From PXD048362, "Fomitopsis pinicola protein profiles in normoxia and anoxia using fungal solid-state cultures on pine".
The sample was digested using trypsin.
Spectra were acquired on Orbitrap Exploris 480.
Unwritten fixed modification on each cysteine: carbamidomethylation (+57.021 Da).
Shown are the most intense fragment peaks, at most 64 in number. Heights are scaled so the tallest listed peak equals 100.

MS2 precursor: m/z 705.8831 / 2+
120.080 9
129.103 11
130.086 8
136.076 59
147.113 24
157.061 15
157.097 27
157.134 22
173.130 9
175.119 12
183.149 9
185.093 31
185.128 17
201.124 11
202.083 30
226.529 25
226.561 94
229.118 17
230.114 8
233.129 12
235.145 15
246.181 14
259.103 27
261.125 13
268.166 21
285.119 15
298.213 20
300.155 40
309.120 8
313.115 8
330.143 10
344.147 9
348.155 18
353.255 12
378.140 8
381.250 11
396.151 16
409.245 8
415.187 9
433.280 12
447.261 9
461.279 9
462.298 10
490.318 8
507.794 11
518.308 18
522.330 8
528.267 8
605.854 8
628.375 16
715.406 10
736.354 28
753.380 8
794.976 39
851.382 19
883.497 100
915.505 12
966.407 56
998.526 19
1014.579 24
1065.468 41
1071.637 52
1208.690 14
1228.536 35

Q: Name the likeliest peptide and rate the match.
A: ALDLDPASPTALAR
Conf.: 0.99

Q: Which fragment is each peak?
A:
a2 157.13
y1 175.12
b2 185.13
b3 300.16
b5 528.27
y6 628.38
y7 715.41
y9 883.50
y10 998.53
Probably co-isolated: SPYVDDWNFNR (2+, m/z 706.82): b2 185.09, b3 348.16, y5 736.35, y6 851.38, y7 966.41, y8 1065.47, y9 1228.54